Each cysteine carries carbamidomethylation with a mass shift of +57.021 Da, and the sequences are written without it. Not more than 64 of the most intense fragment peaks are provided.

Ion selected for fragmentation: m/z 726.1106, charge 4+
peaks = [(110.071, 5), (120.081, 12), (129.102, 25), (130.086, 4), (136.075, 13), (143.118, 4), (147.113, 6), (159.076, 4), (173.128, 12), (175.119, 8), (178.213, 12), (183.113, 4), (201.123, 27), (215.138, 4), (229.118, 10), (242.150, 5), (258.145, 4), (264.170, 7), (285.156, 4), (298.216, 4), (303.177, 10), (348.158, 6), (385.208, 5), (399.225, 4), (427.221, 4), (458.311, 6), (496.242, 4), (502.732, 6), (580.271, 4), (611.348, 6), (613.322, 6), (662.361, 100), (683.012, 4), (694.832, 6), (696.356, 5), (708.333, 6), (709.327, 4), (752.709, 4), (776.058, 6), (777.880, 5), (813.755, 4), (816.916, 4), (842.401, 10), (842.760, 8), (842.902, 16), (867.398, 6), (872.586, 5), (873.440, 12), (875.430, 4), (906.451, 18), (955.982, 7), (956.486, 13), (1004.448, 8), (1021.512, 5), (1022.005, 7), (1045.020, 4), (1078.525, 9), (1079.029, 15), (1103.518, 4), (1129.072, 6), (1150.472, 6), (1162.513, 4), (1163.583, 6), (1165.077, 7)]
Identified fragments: 175.119 y1; 458.311 y4; 777.880 y13 2+; 842.401 y14 2+; 906.451 y15 2+; 955.982 y16 2+; 1021.512 y17 2+; 1078.525 y18 2+; 1163.583 y20 2+; 776.058 y20 3+; 813.755 y21 3+; 842.760 y22 3+; 229.118 b2; 201.123 a2; 348.158 a3; 285.156 int(AVN); 399.225 int(DALV); 136.075 imm Y; 842.902 y14 2+ 13C; 956.486 y16 2+ 13C; 1022.005 y17 2+ 13C; 1079.029 y18 2+ 13C
Top candidate: DLM[+15.9949]SIAVNMVKEEMYSTVRDDALVR (firm)
PTMs: oxidation on M3
Formula: C122H205N33O42S3

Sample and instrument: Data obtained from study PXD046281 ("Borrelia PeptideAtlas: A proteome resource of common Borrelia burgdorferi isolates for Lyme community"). organism=Borreliella burgdorferi. The sample: run type: fraction series; strain: B31-5A4; extract: total proteome, high pH reversed-phase fractionation; fraction: fraction 9.